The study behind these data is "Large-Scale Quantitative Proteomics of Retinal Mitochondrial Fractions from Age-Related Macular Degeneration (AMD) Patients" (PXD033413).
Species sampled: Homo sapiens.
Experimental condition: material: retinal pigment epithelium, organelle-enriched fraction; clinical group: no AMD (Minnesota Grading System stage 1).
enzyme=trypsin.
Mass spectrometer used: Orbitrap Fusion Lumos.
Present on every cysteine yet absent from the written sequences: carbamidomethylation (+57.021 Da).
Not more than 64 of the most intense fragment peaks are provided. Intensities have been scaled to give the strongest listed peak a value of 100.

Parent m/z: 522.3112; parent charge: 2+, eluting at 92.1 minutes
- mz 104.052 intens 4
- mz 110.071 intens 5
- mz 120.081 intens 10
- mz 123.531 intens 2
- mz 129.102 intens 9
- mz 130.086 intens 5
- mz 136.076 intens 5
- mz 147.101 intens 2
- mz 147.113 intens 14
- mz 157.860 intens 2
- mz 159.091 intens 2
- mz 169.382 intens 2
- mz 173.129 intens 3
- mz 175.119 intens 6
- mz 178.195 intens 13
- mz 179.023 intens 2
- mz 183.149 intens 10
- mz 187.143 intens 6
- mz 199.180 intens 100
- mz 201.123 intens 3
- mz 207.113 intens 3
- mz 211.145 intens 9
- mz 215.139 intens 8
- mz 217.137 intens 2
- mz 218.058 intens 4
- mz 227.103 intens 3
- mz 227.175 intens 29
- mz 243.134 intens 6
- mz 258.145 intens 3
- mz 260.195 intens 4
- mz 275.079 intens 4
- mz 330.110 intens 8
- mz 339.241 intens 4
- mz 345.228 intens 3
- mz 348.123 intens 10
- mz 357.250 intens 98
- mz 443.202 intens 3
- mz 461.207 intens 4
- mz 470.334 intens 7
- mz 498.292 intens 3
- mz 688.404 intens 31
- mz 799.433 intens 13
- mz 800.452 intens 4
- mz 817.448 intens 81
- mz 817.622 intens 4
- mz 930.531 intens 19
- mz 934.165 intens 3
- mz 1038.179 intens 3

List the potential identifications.
LLESMIPIK 99%

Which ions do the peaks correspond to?
147.113 y1; 260.195 y2; 357.250 y3; 470.334 y4; 688.404 y6; 817.448 y7; 930.531 y8; 227.175 b2; 129.102 y1-H2O; 130.086 y1-NH3; 339.241 y3-H2O; 799.433 y7-H2O; 199.180 a2; 183.149 IP-CO internal; 211.145 IP internal; 215.139 LE-CO internal; 243.134 LE internal; 330.110 ESM-H2O internal; 348.123 ESM internal; 461.207 LESM internal; 104.052 imm. M

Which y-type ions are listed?
y1, y2, y3, y4, y6, y7 and y8.

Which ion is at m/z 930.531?
Ion: y8. m/z: 930.531. Corresponds to the last 8 residues (LESMIPIK), charge 1+.